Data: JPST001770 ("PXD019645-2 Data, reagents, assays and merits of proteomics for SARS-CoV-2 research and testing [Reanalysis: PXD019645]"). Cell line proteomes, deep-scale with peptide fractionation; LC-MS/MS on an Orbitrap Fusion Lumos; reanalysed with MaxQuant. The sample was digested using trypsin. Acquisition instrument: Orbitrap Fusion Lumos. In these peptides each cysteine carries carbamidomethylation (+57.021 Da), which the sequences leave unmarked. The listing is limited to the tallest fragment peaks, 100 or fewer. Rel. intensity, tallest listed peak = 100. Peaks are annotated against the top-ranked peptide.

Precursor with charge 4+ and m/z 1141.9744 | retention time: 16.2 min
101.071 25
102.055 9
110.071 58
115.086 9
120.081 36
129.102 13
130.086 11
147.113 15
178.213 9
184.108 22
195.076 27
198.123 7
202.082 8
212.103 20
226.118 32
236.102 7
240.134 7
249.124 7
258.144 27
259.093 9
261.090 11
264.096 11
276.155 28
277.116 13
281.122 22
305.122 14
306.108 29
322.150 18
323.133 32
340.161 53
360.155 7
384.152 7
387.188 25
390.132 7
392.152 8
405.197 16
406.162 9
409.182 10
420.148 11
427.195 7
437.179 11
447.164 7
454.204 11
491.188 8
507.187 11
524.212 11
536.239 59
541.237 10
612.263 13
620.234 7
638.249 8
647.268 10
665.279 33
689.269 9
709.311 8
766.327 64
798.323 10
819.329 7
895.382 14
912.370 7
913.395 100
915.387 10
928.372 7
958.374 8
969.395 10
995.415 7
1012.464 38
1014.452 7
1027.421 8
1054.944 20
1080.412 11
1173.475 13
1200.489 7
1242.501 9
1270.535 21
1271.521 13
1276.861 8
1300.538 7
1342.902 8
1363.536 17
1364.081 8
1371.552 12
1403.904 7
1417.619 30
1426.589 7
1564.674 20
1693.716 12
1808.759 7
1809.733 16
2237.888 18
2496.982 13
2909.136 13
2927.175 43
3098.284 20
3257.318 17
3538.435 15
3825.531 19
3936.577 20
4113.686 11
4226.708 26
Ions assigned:
- y7, 913.40
- y6, 766.33
- y4, 536.24
- Imm-H, 110.07
- b3, 340.16
- y23, 2927.18
- y8, 1012.46
- Imm-F, 120.08
- y5, 665.28
- b3-NH3, 323.13
- internal-PQ, 226.12
- y11, 1417.62
- y2, 276.16
- y2-H2O, 258.14
- b2-NH3, 195.08
- y3-H2O, 387.19
- Imm-Q, 101.07
- a2, 184.11
- y10, 1270.54
- y16^2, 1054.94
- y33-NH3, 3936.58
- y12, 1564.67
- b2, 212.10
- y32, 3825.53
- b3-H2O, 322.15
- y26, 3257.32
- y3, 405.20
- y29, 3538.44
- y1, 147.11
- b9-NH3, 895.38
- y1-H2O, 129.10
- internal-EF, 277.12
- y13, 1693.72
- y1-NH3, 130.09
- b4-NH3, 437.18
- internal-EM, 261.09
- b4, 454.20
- b5-NH3, 524.21
- b5, 541.24
- y5-H2O, 647.27
- internal-EE, 259.09
- Imm-E, 102.06
- internal-FEE, 406.16
- internal-NS, 202.08
- y11^2, 709.31
- b18-NH3^2, 912.37
- internal-EME, 390.13
- internal-PQNS, 427.20
- y14, 1808.76
- internal-FT, 249.12
- internal-PQ-CO, 198.12
Putative peptide: NPQNSAQTADGSHCAVSDVEMQEHYDEFFEEVFTEMEEK 99%
PTMs: only the fixed ones | Elemental formula: C192H278N50O74S3 | Calculated mass: 4563.8690 Da | Intensity explained: 68% | Cleavages seen: 22 of 38 | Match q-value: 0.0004 | Residues whose order the peaks leave open: N1-P2, A6-Q7, T8-D10, G11-H13, C14-V16, S17-E23, H24-Y25